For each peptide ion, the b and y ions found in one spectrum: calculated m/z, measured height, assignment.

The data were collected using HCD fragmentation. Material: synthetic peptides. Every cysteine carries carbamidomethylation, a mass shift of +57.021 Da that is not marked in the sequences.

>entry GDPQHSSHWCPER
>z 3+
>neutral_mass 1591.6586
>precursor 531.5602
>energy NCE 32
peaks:
173.056 ... 12 b2
175.119 ... 16 y1
374.166 ... 9 y5++
401.214 ... 39 y3
423.678 ... 4 b8++
442.695 ... 11 y6++
486.211 ... 6 y7++
529.727 ... 20 y8++
535.226 ... 2 b5
561.245 ... 45 y4
596.733 ... 2 b10++
598.257 ... 100 y9++
662.286 ... 12 y10++
710.812 ... 47 y11++
747.324 ... 42 y5
846.349 ... 6 b8
884.383 ... 6 y6
971.415 ... 10 y7
1058.447 ... 14 y8
1195.506 ... 7 y9

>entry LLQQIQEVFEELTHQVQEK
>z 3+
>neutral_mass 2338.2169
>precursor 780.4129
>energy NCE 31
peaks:
147.113 ... 46 y1
227.175 ... 100 b2
276.155 ... 25 y2
355.234 ... 46 b3
384.704 ... 10 y6++
404.214 ... 33 y3
435.227 ... 10 y7++
483.293 ... 29 b4
503.282 ... 31 y4
556.291 ... 9 y9++
596.377 ... 11 b5
620.812 ... 13 y10++
631.341 ... 37 y5
694.346 ... 44 y11++
743.880 ... 37 y12++
768.400 ... 59 y6
808.402 ... 36 y13++
854.949 ... 8 b14++
869.448 ... 54 y7
872.431 ... 47 y14++
928.973 ... 47 y15++
982.532 ... 30 y8
993.002 ... 20 y16++
1057.032 ... 13 y17++
1111.574 ... 33 y9
1113.574 ... 15 y18++
1240.617 ... 33 y10
1387.685 ... 51 y11
1486.754 ... 20 y12
1615.796 ... 11 y13
1743.855 ... 7 y14

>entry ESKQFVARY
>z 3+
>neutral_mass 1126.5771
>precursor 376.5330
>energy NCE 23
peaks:
182.081 ... 1 y1
205.113 ... 1 y3++
217.082 ... 1 b2
254.648 ... 3 y4++
310.656 ... 1 b5++
328.182 ... 2 y5++
338.182 ... 3 y2
345.177 ... 1 b3
409.219 ... 100 y3
473.235 ... 1 b4
473.759 ... 1 b8++
499.775 ... 4 y8++
508.288 ... 25 y4
620.304 ... 3 b5
655.356 ... 4 y5
783.415 ... 1 y6

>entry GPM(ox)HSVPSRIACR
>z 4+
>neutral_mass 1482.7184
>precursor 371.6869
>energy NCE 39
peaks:
155.081 ... 5 b2
175.119 ... 26 y1
220.092 ... 2 b4++
263.608 ... 2 b5++
287.157 ... 4 y7+++
302.117 ... 2 b3
335.150 ... 4 y2
338.190 ... 4 y5++
381.706 ... 22 y6++
394.877 ... 4 y10+++
406.187 ... 12 y3
430.232 ... 100 y7++
439.176 ... 3 b4
479.766 ... 11 y8++
519.271 ... 17 y4
523.282 ... 22 y9++
526.208 ... 4 b5
591.812 ... 5 y10++

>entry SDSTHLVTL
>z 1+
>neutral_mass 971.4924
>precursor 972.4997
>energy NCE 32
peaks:
528.205 ... 78 b5
582.361 ... 6 y5
641.289 ... 100 b6
740.357 ... 45 b7
841.405 ... 8 b8

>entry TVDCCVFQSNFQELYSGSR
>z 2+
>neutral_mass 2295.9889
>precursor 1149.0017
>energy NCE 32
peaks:
175.119 ... 18 y1
201.123 ... 18 b2
262.151 ... 5 y2
316.150 ... 21 b3
319.172 ... 37 y3
406.204 ... 96 y4
476.181 ... 13 b4
569.268 ... 100 y5
636.212 ... 23 b5
682.352 ... 53 y6
735.280 ... 11 b6
811.394 ... 48 y7
939.453 ... 35 y8
1086.521 ... 29 y9
1200.564 ... 37 y10
1287.596 ... 98 y11
1415.655 ... 47 y12
1562.723 ... 47 y13

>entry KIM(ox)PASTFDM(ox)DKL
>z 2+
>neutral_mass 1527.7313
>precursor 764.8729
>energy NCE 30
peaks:
132.102 ... 10 y1
242.186 ... 23 b2
260.197 ... 44 y2
375.224 ... 13 y3
389.222 ... 80 b3
504.247 ... 6 b9++
522.259 ... 29 y4
557.312 ... 15 b5
570.766 ... 15 y10++
635.278 ... 7 b11++
637.286 ... 17 y5
745.391 ... 10 b7
784.355 ... 12 y6
885.402 ... 13 y7
892.460 ... 11 b8
972.434 ... 21 y8
1007.487 ... 28 b9
1043.471 ... 11 y9
1140.524 ... 100 y10
1154.522 ... 7 b10
1269.549 ... 20 b11
1287.560 ... 17 y11
1400.644 ... 3 y12

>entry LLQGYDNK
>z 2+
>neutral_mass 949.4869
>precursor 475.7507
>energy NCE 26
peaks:
147.113 ... 82 y1
227.175 ... 53 b2
261.156 ... 36 y2
362.667 ... 31 y6++
419.209 ... 21 y7++
596.267 ... 99 y5
724.326 ... 100 y6
837.410 ... 21 y7

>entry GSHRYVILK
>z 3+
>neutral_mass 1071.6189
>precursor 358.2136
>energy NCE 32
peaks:
145.061 ... 15 b2
147.113 ... 98 y1
219.614 ... 18 b4++
260.197 ... 48 y2
282.120 ... 7 b3
301.146 ... 61 b5++
350.680 ... 66 b6++
373.281 ... 14 y3
396.261 ... 9 y6++
407.222 ... 7 b7++
438.221 ... 49 b4
464.790 ... 10 y7++
472.349 ... 4 y4
601.284 ... 55 b5
700.353 ... 100 b6
791.514 ... 2 y6
813.437 ... 27 b7

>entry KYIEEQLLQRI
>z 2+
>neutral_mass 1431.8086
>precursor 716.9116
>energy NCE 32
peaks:
132.102 ... 1 y1
288.203 ... 12 y2
292.166 ... 22 b2
405.250 ... 19 b3
416.262 ... 21 y3
529.346 ... 28 y4
534.292 ... 6 b4
642.430 ... 22 y5
651.364 ... 11 b10++
652.864 ... 1 y10++
663.335 ... 5 b5
770.488 ... 36 y6
791.393 ... 4 b6
899.531 ... 50 y7
904.477 ... 6 b7
1017.562 ... 3 b8
1028.573 ... 100 y8
1141.658 ... 97 y9
1145.620 ... 2 b9
1304.721 ... 55 y10

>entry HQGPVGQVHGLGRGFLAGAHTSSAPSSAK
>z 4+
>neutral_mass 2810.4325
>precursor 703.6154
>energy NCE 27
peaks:
147.113 ... 2 y1
218.150 ... 1 y2
266.125 ... 9 b2
305.182 ... 1 y3
323.146 ... 1 b3
470.741 ... 1 b9++
486.741 ... 3 y10++
489.267 ... 2 y5
519.267 ... 1 b5
550.770 ... 1 y12++
560.304 ... 1 y6
571.310 ... 1 b17+++
590.317 ... 1 b18+++
613.996 ... 1 b19+++
647.336 ... 2 y7
659.682 ... 3 b20+++
670.349 ... 1 y21+++
690.866 ... 1 b14++
693.365 ... 4 b21+++
704.347 ... 100 b7
716.365 ... 1 y15++
722.375 ... 1 b22+++
734.368 ... 4 y8
746.058 ... 1 y23+++
751.386 ... 1 b23+++
765.065 ... 1 y24+++
803.416 ... 1 b8
830.438 ... 3 y26+++
835.416 ... 4 y9
836.427 ... 2 b26+++
849.446 ... 14 y27+++
851.437 ... 1 y18++
856.461 ... 1 b17++
865.437 ... 1 b27+++
892.132 ... 2 y28+++
920.490 ... 4 b19++
936.490 ... 1 y20++
972.474 ... 1 y10
1005.019 ... 1 y21++

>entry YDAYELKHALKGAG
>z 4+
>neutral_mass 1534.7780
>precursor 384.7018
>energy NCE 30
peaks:
147.076 ... 6 y2
204.098 ... 6 y3
258.661 ... 3 y6++
279.098 ... 22 b2
298.855 ... 5 y9+++
327.190 ... 46 y7++
332.193 ... 40 y4
350.135 ... 20 b3
391.238 ... 20 y8++
396.224 ... 34 y11+++
419.903 ... 9 y12+++
445.277 ... 26 y5
447.780 ... 43 y9++
458.245 ... 10 y13+++
512.301 ... 63 y10++
516.314 ... 37 y6
593.833 ... 100 y11++
629.351 ... 6 y12++
653.373 ... 60 y7
781.468 ... 13 y8
894.552 ... 6 y9

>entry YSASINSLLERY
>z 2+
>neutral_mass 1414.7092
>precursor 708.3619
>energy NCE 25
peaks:
182.081 ... 2 y1
251.103 ... 41 b2
322.140 ... 9 b3
338.182 ... 21 y2
409.172 ... 23 b4
447.738 ... 1 y7++
467.225 ... 29 y3
522.256 ... 10 b5
547.796 ... 3 y9++
580.309 ... 40 y4
583.314 ... 15 y10++
617.825 ... 21 b11++
626.830 ... 6 y11++
636.299 ... 5 b6
693.393 ... 21 y5
723.331 ... 2 b7
780.425 ... 36 y6
836.415 ... 2 b8
894.468 ... 100 y7
949.499 ... 1 b9
1007.552 ... 29 y8
1078.542 ... 2 b10
1094.584 ... 40 y9
1165.621 ... 34 y10
1234.643 ... 2 b11
1252.653 ... 14 y11